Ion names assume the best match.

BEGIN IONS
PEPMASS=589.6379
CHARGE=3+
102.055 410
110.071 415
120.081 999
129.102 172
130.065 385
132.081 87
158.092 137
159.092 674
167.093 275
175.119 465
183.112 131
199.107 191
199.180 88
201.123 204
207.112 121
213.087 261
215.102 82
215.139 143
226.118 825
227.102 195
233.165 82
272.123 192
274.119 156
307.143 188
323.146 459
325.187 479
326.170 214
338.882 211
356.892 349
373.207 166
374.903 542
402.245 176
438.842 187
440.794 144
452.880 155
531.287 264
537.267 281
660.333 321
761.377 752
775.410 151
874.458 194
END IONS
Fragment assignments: 175.12 -> y1, 402.25 -> y3, 531.29 -> y4, 660.33 -> y5, 761.38 -> y6, 874.46 -> y7, 226.12 -> b2, 325.19 -> b3, 537.27 -> b5, 158.09 -> y1-NH3, 326.17 -> internal PDL, 102.06 -> imm(E)
Leading candidate: PQVPDLNELTEEQVR 99%
Monoisotopic mass: 1765.8846 Da; Precursor error: +4.1 ppm; Intensity explained: 38%; Species: Rattus norvegicus; Neutral mass: 1765.892 Da; Order taken from the database: P1-Q2, P4-D5, L6-E8, Q13-V14

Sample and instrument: Source species: Rattus norvegicus. Cleaved with trypsin.